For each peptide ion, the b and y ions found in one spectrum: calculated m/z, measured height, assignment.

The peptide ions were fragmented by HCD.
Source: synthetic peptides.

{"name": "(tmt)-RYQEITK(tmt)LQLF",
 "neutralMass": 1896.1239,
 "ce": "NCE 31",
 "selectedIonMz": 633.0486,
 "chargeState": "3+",
 "peaks": [[166.0863,32,"y1"],[279.1703,22,"y2"],[403.7216,34,"b4++"],[460.2636,20,"b5++"],[510.7874,7,"b6++"],[689.4164,39,"b7++"],[745.9584,39,"b8++"],[806.4358,7,"b4"],[809.9877,100,"b9++"],[866.5297,24,"b10++"],[877.5709,12,"y5"],[919.5199,7,"b5"],[978.6185,20,"y6"],[1091.7026,15,"y7"]]}

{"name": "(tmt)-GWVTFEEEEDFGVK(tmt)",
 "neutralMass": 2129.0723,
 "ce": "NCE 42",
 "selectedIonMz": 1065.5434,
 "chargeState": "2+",
 "peaks": [[287.1917,92,"b1"],[376.2757,73,"y1"],[473.2710,100,"b2"],[475.3441,12,"y2"],[532.3656,24,"y3"],[572.3394,47,"b3"],[673.3871,34,"b4"],[679.4340,30,"y4"],[794.4610,7,"y5"],[820.4555,9,"b5"],[923.5035,5,"y6"],[949.4981,11,"b6"],[1052.5461,2,"y7"],[1078.5406,6,"b7"],[1181.5887,1,"y8"],[1207.5833,2,"b8"],[1451.6528,2,"b10"]]}

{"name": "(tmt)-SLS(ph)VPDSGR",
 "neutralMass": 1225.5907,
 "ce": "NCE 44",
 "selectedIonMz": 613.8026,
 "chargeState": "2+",
 "peaks": [[175.1190,48,"y1"],[232.1404,5,"y2"],[317.2022,27,"b1"],[319.1725,100,"y3"],[399.1631,2,"y7++"],[430.2863,11,"b2"],[434.1994,2,"y4"],[531.2521,13,"y5"],[630.3206,4,"y6"]]}

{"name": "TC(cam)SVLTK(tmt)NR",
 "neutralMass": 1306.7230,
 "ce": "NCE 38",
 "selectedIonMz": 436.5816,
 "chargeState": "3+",
 "peaks": [[175.1190,21,"y1"],[262.0856,7,"b2"],[289.1619,3,"y2"],[323.7135,4,"y3++"],[349.1176,2,"b3"],[374.2374,19,"y4++"],[430.7794,38,"y5++"],[480.3136,27,"y6++"],[523.8296,100,"y7++"],[603.8450,22,"y8++"],[747.4675,2,"y4"],[860.5515,3,"y5"]]}

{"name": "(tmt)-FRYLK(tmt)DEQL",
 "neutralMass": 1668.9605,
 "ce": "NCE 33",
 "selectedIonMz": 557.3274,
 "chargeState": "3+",
 "peaks": [[132.1019,50,"y1"],[267.1735,75,"b2++"],[641.3896,100,"b6++"],[705.9109,25,"b7++"]]}